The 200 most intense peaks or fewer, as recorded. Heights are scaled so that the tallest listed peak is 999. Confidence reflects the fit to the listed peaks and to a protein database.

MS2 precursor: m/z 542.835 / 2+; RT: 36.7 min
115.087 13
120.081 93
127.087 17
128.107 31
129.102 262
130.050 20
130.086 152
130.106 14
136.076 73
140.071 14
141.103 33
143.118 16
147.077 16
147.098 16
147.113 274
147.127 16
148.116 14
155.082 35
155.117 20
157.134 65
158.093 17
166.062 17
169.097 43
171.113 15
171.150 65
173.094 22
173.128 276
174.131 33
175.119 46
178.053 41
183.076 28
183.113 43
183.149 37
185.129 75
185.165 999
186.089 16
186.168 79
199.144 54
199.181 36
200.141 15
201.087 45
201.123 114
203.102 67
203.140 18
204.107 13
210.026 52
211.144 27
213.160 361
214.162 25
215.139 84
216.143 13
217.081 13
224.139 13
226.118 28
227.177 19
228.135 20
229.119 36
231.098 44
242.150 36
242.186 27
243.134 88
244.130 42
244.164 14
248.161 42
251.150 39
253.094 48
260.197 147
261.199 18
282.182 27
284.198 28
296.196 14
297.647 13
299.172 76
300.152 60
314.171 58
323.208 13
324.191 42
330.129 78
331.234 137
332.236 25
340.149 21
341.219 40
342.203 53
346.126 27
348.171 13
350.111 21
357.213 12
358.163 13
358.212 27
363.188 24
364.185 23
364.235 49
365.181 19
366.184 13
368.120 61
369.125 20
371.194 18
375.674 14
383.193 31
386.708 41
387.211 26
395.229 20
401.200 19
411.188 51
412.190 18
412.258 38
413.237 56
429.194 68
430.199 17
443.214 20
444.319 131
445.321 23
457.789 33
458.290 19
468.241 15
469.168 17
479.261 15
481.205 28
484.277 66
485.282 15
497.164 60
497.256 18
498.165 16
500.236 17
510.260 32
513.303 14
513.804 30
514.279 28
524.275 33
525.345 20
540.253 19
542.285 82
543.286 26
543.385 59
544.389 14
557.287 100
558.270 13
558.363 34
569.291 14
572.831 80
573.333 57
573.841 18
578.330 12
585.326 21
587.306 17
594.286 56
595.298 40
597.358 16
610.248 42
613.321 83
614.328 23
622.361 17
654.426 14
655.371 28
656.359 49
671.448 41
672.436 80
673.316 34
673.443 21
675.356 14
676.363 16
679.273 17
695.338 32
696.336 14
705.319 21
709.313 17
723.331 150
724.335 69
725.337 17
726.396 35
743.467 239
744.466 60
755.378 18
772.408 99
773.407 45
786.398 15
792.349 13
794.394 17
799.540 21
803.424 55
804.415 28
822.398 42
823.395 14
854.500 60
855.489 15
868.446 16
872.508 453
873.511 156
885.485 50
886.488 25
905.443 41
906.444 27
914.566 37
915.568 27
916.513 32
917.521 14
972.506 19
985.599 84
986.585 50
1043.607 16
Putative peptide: VLEAEVLALK
Probability correct: 0.99
Elemental formula: C50H89N11O15
Calculated monoisotopic mass: 1083.6540 Da
Share of listed intensity explained: 48%
Cleavages seen: 8 of 9
Precursor neutral mass: 1083.655 Da
Peaks accounted for: y1-18 (129.10) | y1-17 (130.09) | y1-18+i (130.11) | y1 (147.11) | y1+i (148.12) | int LA-28 (157.13) | int EA-28 (173.09) | int EA-18 (183.08) | int LA (185.13) | a2 (185.17) | a2+i (186.17) | int EA (201.09) | int EV-28 (201.12) | b2 (213.16) | b2+i (214.16) | int LE-28 (215.14) | int LE-28+i (216.14) | int EV (229.12) | y2-18 (242.19) | int LE (243.13) | y2 (260.20) | y2+i (261.20) | int VLA (284.20) | int LEA (314.17) | b3-18 (324.19) | int EAE (330.13) | y3 (331.23) | y3+i (332.24) | b3 (342.20) | b4-18 (395.23) | b4 (413.24) | int LEAE (443.21) | y4 (444.32) | y4+i (445.32) | b5-18 (524.28) | y6 (672.44) | y6+i (673.44) | y7 (743.47) | y7+i (744.47) | y8-18 (854.50) | y8-17 (855.49) | y8 (872.51) | y8+i (873.51) | y9 (985.60)

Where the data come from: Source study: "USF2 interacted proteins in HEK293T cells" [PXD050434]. Species of origin: Homo sapiens. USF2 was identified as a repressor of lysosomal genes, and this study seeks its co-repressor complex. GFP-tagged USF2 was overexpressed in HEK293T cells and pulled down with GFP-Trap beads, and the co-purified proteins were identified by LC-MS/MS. Recorded for this sample: strain: HEK293T; material: cells; genotype: overexpression of GFP-USF2; treatment: GFP-Trap pull-down (bait GFP-USF2); extract: GFP-Trap eluate. The digesting enzyme was trypsin. Instrument: Orbitrap Exploris 240, HCD.